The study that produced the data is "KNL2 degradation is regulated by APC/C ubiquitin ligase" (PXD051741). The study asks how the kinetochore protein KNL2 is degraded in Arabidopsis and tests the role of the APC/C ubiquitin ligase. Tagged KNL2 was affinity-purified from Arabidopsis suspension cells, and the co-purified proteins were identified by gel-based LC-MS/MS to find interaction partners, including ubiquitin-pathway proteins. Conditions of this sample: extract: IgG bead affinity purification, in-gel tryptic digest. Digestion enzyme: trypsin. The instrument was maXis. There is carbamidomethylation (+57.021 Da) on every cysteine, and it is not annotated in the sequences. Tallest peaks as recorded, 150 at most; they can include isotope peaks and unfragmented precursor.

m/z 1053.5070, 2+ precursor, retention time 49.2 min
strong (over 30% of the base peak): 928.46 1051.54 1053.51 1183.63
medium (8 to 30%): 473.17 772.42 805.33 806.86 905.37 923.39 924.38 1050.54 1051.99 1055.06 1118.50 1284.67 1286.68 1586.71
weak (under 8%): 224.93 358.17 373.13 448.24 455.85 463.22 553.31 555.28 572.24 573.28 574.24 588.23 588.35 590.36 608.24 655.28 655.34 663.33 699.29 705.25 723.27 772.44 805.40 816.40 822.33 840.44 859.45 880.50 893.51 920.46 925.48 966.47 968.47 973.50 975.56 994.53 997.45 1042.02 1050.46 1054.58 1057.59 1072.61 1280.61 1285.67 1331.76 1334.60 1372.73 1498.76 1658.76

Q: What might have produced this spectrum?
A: SYPMEDVTPLNSPNITEAK
Estimated probability: 0.99

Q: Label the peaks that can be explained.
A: 448.24 is y4, 473.17 is internal PMED, 555.28 is internal PNITE, 572.24 is internal PMEDV, 608.24 is b5, 705.25 is b6-H2O, 723.27 is b6, 772.42 is y7, 805.40 is y15-H2O^2, 822.33 is b7, 859.45 is y8, 905.37 is b8-H2O, 923.39 is b8, 928.46 is y17^2, 973.50 is y9, 1053.51 is precursor^2, 1183.63 is y11, 1284.67 is y12, 1285.67 is y12 M+1, 1334.60 is b12, 1498.76 is y14, 1658.76 is b15

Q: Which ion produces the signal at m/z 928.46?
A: Ion y17^2 is the peak at m/z 928.46: the last 17 residues (PMEDVTPLNSPNITEAK), charge 2+.